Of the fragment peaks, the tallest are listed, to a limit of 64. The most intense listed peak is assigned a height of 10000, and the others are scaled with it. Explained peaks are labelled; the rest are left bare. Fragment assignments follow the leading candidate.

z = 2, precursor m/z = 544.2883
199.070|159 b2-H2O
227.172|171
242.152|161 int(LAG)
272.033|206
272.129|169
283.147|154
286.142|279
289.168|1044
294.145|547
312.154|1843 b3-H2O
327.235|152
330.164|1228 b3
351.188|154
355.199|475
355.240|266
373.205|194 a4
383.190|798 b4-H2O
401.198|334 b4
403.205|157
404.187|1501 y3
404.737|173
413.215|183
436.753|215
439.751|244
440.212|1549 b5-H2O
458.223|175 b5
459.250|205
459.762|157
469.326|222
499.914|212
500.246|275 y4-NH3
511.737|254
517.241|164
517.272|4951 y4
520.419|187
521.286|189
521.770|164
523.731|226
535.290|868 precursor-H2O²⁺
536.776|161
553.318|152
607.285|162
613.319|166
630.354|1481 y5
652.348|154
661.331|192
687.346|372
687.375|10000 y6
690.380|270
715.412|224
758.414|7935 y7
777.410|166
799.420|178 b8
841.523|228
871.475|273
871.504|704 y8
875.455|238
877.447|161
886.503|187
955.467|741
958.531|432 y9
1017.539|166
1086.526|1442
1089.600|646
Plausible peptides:
1) ESLAGILDNR | 99%
PTMs: none; Calculated mass: 1086.5669 Da; Precursor error: -4.5 ppm; Intensity explained: 73%; Bonds covered: 8 of 9; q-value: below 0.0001; Protein's organism: Akkermansia muciniphila; Order not fixed by the main ion series: N9-R10

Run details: The sample was prepared from Akkermansia muciniphila ATCC BAA-835. Proteins were digested with trypsin. Acquired on timsTOF Pro.